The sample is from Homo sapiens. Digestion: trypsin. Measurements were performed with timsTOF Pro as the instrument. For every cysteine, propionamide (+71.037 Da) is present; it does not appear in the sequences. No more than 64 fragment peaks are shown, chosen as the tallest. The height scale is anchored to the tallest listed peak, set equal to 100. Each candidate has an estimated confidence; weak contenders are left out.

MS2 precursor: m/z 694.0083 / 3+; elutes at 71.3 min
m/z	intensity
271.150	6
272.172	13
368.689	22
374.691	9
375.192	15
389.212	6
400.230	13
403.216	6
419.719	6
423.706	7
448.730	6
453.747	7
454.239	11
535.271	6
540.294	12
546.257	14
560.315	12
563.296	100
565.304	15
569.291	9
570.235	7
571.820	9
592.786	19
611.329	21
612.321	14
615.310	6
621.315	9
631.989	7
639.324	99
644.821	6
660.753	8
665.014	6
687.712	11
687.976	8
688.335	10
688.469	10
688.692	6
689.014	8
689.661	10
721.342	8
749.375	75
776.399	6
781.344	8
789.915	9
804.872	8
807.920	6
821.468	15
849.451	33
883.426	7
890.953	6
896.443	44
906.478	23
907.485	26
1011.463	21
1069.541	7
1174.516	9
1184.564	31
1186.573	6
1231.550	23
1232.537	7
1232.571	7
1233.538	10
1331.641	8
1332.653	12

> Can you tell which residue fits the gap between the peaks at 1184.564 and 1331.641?
The interval measures 147.077 and matches phenylalanine (F), residue mass 147.068.

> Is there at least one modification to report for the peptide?
None to report.

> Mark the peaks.
y2: 272.172
y3: 400.230
y4: 563.296
y5: 749.375
y5²⁺: 375.192
y6: 896.443
y6²⁺: 448.730
y7: 1011.463
y8: 1174.516
y9: 1231.550
y11²⁺: 721.342
b7: 639.324
b8²⁺: 368.689
b9: 849.451
b10: 906.478
b10²⁺: 453.747
b11: 1069.541
b11²⁺: 535.271
b12: 1184.564
b12²⁺: 592.786
b13: 1331.641
y4-NH3: 546.257
b7-H2O: 621.315
a7: 611.329
precursor-NH3³⁺: 688.335
b10 iso1: 907.485
b13 iso1: 1332.653

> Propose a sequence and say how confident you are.
ERPGGAAPLGYDFWYQPR, probability 0.99

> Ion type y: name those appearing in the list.
y2, y3, y4, y5, y6, y7, y8, y9 and y11.

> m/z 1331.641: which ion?
Ion: b13. m/z: 1331.641. Corresponds to the first 13 residues (ERPGGAAPLGYDF), charge 1+.